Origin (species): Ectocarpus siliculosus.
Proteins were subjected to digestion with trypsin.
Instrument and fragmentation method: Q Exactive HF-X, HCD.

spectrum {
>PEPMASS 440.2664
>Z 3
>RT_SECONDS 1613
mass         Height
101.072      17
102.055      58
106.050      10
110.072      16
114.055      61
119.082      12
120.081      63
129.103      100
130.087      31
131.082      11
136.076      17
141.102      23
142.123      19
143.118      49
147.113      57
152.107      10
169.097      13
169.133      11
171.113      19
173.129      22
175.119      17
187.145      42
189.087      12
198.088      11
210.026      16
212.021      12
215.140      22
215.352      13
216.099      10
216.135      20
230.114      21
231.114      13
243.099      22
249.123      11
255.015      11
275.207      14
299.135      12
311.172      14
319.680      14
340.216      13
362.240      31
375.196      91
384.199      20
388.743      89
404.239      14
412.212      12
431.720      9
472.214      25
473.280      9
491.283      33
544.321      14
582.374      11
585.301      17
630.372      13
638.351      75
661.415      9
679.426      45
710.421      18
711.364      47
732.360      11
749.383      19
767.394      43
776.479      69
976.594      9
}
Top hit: LTQSLPPGLHKK
Certainty: high, 99%
Alternatives: none
Modified residues: none; Formula: C60H103N17O16; Precursor error: +0.4 ppm; Explained intensity: 34%; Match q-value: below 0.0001; Protein: 60S ribosomal protein L38 (Esi_0164_0030, D7FM71); Neutral mass: 1317.777 Da; Order taken from the database: L1-T2, S4-L5, G8-H10
Ions assigned:
147.113,y1
275.207,y2
582.374,y5
679.426,y6
340.216,y6^2
776.479,y7
388.743,y7^2
976.594,y9
215.140,b2
129.103,y1-H2O
130.087,y1-NH3
544.321,y10-NH3^2
187.145,a2
630.372,internal-PPGLHK
101.072,Q immonium
110.072,H immonium